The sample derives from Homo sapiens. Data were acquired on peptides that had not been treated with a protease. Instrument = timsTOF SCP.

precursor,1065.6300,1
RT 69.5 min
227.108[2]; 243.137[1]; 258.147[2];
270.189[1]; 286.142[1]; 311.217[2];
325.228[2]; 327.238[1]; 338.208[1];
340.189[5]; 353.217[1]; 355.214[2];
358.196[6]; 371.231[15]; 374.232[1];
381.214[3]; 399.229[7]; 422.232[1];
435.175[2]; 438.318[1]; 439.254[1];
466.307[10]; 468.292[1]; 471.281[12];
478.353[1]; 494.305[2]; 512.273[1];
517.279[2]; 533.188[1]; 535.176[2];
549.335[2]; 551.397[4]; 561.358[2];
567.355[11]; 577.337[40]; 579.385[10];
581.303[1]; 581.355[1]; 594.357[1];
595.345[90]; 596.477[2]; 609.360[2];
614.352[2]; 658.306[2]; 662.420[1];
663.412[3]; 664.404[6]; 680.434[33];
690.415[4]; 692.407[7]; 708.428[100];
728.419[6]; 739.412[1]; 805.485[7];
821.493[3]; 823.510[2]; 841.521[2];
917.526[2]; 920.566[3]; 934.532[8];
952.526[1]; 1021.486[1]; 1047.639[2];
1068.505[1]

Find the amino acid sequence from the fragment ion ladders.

Charge 1+ and m/z 1065.6300 put the neutral mass of the precursor at 1064.623 Da.

In the y series, reading runs from the C-terminus and begins at water plus a proton (19.018):
y 358.196: +339.178 = residues left unassigned
y 471.281: +113.085 = L/I
y 728.419: +257.138 = a gap consistent with E + K, or R + T
Going from the last y ion to the whole peptide (MH+): 337.21 = residues left unassigned

The b ladder begins at 1.007 (a proton) and is read from the N-terminus:
b 338.208: +337.201 = residues left unassigned
b 466.307: +128.099 = K
b 595.345: +129.038 = E
b 708.428: +113.083 = L/I
b 805.485: +97.057 = P
b 934.532: +129.047 = E
Whole peptide (MH+, less water) minus the last b ion: 113.09 = L/I

Combined: [gap 337.201]KELPEL. These steps give only the mass of each gap. Any L could be I.

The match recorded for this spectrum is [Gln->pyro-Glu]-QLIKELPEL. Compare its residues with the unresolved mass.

[Gln->pyro-Glu]-QLI accounts for the 337.201 gap (calc. 337.200).
Whole peptide: calculated 1064.612 Da, measured 1064.623.

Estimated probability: 0.99
Marked peaks: y2-H2O 243.14, int. KE 258.15, b3 338.21, y3-H2O 340.19, int. IKE-H2O 353.22, y3 358.20, int. IKE 371.23, b4 466.31, y4 471.28, a5 567.36, b5-H2O 577.34, b5 595.35, a6 680.43, b6-H2O 690.42, b6 708.43, y6 728.42, b7 805.49, b8 934.53